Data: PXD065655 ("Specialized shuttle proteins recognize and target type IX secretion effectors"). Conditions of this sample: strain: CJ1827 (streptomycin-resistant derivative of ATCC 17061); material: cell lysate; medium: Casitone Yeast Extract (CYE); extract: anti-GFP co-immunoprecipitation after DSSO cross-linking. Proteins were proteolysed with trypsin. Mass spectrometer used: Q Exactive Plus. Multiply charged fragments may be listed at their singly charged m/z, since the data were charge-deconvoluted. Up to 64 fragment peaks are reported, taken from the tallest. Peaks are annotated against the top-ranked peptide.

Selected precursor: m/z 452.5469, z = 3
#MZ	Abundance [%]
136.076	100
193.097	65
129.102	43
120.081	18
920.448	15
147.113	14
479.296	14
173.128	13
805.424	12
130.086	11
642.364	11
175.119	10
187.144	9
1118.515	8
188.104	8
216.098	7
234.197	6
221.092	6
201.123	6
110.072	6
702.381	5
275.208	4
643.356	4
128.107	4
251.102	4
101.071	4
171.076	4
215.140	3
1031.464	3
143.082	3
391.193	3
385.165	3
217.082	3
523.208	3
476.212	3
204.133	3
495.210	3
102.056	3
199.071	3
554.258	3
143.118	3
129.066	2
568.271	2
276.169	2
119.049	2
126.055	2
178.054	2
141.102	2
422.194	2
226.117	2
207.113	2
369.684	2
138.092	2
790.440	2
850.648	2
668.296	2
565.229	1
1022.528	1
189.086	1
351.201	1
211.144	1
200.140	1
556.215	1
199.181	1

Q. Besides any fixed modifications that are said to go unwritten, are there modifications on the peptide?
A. No modification to report.

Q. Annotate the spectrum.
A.
m/z 120.08: immonium F
m/z 129.10: y1-H2O
m/z 130.09: y1-NH3
m/z 136.08: immonium Y
m/z 147.11: y1
m/z 188.10: internal NT-CO
m/z 189.09: internal TD-CO
m/z 193.10: a2
m/z 199.07: internal TD-H2O
m/z 216.10: internal NT
m/z 217.08: internal TD
m/z 221.09: b2
m/z 275.21: y2
m/z 276.17: internal FK
m/z 479.30: y4
m/z 568.27: y9^2
m/z 642.36: y5
m/z 805.42: y6
m/z 920.45: y7
m/z 1118.52: y9-NH3

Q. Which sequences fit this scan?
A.
* GYNTDYYGFKK: 0.99